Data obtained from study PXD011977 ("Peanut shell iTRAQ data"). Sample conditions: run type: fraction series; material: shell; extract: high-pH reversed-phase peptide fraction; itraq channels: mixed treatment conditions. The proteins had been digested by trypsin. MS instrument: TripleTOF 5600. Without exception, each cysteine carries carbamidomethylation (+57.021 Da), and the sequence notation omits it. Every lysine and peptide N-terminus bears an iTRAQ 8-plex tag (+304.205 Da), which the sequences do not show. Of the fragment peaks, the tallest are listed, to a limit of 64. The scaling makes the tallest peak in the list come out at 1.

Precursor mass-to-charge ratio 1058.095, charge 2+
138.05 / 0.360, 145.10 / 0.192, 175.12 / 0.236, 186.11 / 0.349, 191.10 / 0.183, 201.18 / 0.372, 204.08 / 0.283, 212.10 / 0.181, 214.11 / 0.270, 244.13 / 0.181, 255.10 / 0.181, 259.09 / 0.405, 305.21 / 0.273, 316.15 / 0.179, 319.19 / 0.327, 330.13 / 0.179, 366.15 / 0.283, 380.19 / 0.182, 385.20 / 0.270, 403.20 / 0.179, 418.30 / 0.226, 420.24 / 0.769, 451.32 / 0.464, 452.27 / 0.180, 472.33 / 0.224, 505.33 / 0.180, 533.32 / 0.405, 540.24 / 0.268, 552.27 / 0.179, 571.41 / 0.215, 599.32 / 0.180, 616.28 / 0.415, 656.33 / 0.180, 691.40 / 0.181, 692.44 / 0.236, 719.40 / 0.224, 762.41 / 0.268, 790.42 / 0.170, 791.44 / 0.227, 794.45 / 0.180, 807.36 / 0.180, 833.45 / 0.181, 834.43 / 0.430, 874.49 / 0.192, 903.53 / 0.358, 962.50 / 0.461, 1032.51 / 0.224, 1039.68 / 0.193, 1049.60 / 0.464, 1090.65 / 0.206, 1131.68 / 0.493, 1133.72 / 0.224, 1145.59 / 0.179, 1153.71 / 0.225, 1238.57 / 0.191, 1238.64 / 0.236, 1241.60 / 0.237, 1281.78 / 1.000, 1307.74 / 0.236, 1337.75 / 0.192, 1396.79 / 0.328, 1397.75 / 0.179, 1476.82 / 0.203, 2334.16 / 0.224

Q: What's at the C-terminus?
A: Residue: arginine (R).

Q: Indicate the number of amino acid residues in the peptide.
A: Number of residues: 16.

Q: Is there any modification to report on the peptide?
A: The answer is no.

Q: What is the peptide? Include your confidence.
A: DLWDQNQGIAVVALLR
Probability: 0.99

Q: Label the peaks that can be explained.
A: y1 = 175.12, y4 = 472.33, y10 = 1039.68, y11 = 1153.71, y12 = 1281.78, y13 = 1396.79, b1 = 420.24, b2 = 533.32, b3 = 719.40, b4 = 834.43, b5 = 962.50, a2 = 505.33, a3 = 691.40, parent-NH3++ = 1049.60, whole tag = 305.21

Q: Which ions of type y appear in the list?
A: y1, y4, y10, y11, y12 and y13.

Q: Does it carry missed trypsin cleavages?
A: No.